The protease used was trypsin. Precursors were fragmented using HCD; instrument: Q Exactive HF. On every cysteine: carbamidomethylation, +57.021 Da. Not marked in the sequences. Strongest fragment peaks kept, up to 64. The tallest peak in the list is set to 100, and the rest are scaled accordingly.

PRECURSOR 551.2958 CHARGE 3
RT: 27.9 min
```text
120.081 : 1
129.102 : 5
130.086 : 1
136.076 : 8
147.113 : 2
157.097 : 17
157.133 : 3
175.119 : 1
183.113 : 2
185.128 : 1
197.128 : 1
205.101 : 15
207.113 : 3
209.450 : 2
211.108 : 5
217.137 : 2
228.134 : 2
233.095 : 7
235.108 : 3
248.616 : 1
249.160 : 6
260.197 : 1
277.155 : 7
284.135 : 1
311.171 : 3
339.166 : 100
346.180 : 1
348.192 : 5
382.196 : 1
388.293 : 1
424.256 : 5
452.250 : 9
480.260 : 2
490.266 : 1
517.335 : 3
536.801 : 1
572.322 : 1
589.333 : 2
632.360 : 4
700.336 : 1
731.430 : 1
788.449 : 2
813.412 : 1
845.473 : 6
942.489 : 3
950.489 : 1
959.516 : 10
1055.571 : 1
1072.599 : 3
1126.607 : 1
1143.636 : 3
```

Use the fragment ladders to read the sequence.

The precursor ion (m/z 551.2958, charge 3+) has a neutral mass of 1650.866 Da.

Beginning at water plus a proton (19.018), read the y ions from the C-terminus:
y1 147.113: +128.095 = K
y2 260.197: +113.084 = L/I
y3 388.293: +128.096 = K
y4 517.335: +129.042 = E
y5 632.360: +115.025 = D
y6 731.430: +99.070 = V
y7 788.449: +57.019 = G
y8 845.473: +57.024 = G
y9 959.516: +114.043 = N
y10 1072.599: +113.083 = L/I
y11 1143.636: +71.037 = A
The last y ion falls 508.24 short of MH+, which corresponds to an unassigned stretch

b series (read from the N-terminus; start 1.007, a proton):
b2 233.095: +232.088 = maybe M + T; order not shown
b3 346.180: +113.085 = L/I

Given the precursor mass, the b ion at 346.180 and the y ion at 1143.636 break bonds that are 163.06 apart: Y

Combined: {232.088}LYALNGGVDEKLK. These steps give only the mass of each gap. L stands for leucine or isoleucine, which have the same mass.

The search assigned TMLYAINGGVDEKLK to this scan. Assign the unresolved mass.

232.088 = TM (calculated 232.088)
Calculated mass 1650.865 Da; observed 1650.866 Da.

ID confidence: 0.99
Fragment matches: y(1)-18 129.102; y(1)-17 130.086; Y immonium 136.076; y(1) 147.113; a(2) 205.101; b(2) 233.095; y(2) 260.197; b(3) 346.180; internal-LYA 348.192; y(3) 388.293; y(9)^2 480.260; y(4) 517.335; y(10)^2 536.801; y(11)^2 572.322; y(5) 632.360; y(6) 731.430; y(7) 788.449; y(8) 845.473; y(9)-17 942.489; y(9) 959.516; y(10)-17 1055.571; y(10) 1072.599; y(11)-17 1126.607; y(11) 1143.636